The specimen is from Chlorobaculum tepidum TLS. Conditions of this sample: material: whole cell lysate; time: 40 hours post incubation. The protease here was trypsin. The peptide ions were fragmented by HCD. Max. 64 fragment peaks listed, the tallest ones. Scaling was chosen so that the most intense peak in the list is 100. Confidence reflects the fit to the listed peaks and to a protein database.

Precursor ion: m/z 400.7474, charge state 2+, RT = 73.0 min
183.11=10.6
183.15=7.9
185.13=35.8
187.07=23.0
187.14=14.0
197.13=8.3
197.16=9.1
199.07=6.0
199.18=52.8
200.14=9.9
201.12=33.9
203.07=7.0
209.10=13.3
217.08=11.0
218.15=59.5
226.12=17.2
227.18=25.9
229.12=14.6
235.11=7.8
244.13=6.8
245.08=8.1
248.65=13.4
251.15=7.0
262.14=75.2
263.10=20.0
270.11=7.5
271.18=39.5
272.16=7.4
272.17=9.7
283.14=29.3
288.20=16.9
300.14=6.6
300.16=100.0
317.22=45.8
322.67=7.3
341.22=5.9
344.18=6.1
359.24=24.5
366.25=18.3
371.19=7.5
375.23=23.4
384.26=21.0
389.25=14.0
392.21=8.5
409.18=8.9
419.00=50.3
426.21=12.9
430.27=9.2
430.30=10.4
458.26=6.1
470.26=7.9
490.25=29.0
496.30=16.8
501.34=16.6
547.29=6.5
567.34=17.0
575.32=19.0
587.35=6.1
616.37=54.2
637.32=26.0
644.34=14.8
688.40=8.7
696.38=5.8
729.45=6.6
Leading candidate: ALDAIVAK - 99%
Modified residues: none
Elemental formula: C36H65N9O11
Monoisotopic mass: 799.4804 Da
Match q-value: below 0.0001
Source protein: Formate-dependent phosphoribosylglycinamide formyltransferase (purT, Q8KDJ0)
Protein positions: 56-63
Matched peaks: b_3 300.16, y_2 218.15, y_6 616.37, y_3 317.22, b_2 185.13, y_2-17 201.12, y_5 501.34, y_4 430.30, y_2-18 200.14, b_4 371.19, a_3 272.16, y_7 729.45